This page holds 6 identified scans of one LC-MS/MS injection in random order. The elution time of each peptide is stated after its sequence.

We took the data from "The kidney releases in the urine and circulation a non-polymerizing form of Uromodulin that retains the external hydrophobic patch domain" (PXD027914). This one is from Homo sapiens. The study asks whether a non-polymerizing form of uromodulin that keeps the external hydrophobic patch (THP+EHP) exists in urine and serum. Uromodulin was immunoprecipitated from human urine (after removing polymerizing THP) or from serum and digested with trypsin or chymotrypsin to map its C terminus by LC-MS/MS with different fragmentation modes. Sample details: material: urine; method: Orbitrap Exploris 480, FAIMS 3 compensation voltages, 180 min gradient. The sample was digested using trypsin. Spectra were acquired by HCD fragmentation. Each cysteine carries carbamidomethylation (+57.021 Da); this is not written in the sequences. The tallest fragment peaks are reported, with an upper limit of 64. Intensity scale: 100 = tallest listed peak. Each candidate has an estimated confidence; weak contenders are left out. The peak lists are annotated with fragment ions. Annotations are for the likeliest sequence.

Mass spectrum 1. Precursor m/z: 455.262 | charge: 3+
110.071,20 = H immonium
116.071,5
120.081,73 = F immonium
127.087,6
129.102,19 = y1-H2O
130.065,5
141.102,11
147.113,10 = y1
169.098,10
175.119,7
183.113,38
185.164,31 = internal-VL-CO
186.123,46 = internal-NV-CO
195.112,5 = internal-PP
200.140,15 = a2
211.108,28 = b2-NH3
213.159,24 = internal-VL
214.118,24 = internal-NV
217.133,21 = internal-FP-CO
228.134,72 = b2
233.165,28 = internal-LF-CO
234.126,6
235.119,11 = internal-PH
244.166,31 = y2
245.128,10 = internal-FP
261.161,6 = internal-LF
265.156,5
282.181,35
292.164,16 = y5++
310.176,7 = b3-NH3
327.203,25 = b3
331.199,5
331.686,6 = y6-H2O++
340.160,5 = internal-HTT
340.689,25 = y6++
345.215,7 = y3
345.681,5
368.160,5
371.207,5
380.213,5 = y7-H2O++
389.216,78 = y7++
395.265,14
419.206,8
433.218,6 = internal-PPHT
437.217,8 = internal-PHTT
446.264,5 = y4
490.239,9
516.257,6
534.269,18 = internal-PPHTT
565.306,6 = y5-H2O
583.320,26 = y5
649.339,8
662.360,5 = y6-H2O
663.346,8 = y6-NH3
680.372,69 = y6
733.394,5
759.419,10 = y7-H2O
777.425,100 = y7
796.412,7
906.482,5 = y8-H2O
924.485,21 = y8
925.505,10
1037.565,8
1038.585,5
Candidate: LNVLFPPHTTPK
Chance of being right: 99%
Recorded at 50.6 min

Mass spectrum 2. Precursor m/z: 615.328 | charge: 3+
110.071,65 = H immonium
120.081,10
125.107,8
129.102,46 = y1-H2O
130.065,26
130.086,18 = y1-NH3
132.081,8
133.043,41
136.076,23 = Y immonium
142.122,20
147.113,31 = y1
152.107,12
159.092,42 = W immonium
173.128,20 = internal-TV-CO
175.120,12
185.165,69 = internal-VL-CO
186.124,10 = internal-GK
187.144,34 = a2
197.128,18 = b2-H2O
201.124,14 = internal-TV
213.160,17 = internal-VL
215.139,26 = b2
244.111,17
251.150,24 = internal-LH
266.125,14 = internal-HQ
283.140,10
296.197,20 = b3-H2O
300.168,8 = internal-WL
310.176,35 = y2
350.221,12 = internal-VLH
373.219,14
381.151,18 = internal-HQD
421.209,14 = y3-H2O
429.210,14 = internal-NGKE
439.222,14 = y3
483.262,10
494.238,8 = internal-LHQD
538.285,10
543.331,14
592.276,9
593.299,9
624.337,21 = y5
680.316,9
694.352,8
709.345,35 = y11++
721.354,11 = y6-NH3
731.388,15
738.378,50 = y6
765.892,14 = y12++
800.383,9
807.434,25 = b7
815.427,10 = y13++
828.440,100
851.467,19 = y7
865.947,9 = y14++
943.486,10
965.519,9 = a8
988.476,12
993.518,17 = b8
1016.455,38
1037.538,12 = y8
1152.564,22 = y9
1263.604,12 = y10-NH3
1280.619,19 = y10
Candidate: LTVLHQDWLNGKEYK
Chance of being right: 99%
Recorded at 56.5 min

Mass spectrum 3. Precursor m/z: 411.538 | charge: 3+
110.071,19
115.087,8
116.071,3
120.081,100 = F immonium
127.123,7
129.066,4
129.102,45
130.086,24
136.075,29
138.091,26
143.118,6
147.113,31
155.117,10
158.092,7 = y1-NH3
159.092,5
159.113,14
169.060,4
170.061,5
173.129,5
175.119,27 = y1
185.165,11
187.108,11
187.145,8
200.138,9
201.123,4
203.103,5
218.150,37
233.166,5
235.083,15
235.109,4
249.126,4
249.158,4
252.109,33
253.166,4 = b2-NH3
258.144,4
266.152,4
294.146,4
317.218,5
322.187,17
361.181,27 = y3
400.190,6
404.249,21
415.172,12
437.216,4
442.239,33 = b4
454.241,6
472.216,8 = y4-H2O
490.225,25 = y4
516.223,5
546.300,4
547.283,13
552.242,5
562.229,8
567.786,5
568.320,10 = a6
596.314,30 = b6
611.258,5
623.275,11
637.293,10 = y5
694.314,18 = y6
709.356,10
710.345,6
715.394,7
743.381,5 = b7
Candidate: LRGDPGFEGER
Chance of being right: 99%
Recorded at 19.6 min

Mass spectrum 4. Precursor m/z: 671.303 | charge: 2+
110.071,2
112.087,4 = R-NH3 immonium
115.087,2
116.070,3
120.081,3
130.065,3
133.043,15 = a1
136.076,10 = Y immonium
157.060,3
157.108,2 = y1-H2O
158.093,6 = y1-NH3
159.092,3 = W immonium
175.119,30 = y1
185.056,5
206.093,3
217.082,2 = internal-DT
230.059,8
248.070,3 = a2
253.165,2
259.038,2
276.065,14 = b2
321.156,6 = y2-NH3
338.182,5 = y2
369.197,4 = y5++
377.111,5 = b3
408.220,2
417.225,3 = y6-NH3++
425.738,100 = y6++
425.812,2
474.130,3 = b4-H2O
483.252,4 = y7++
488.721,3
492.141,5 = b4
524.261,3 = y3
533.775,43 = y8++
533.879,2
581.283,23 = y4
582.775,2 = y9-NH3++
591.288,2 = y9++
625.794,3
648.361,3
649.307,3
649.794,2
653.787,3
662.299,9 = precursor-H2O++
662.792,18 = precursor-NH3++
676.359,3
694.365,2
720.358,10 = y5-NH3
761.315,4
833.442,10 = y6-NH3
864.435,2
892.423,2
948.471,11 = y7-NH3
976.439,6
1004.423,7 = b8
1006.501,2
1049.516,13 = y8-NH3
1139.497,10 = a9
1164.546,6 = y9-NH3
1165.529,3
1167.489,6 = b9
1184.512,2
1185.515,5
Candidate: CDTDLRGWYR
Chance of being right: 99%
Recorded at 53.1 min

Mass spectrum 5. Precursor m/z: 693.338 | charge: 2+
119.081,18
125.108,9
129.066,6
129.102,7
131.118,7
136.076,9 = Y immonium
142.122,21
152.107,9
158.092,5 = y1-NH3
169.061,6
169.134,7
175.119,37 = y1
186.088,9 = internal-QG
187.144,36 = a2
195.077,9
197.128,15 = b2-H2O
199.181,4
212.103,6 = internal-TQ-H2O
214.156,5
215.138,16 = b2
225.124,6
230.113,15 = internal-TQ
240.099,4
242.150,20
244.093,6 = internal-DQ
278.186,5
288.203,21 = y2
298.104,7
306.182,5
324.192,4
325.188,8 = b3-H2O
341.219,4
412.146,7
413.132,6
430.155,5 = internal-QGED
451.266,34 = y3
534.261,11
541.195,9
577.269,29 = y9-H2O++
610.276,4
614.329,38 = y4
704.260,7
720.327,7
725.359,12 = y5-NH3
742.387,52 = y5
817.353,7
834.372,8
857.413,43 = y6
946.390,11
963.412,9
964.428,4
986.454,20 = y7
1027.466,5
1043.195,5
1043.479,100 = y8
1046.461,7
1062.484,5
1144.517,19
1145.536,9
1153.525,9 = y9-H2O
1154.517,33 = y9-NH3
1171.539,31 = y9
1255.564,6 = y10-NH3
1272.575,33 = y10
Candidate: LTQGEDQYYLR
Chance of being right: 99%
Recorded at 41.7 min

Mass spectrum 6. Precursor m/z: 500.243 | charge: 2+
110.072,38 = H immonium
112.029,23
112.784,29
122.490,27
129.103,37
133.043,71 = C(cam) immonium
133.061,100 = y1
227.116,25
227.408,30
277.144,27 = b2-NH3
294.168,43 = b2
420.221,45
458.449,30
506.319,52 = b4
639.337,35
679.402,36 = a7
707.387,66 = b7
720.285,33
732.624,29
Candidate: HRVIGSGCN
Chance of being right: 98%
Recorded at 1.7 min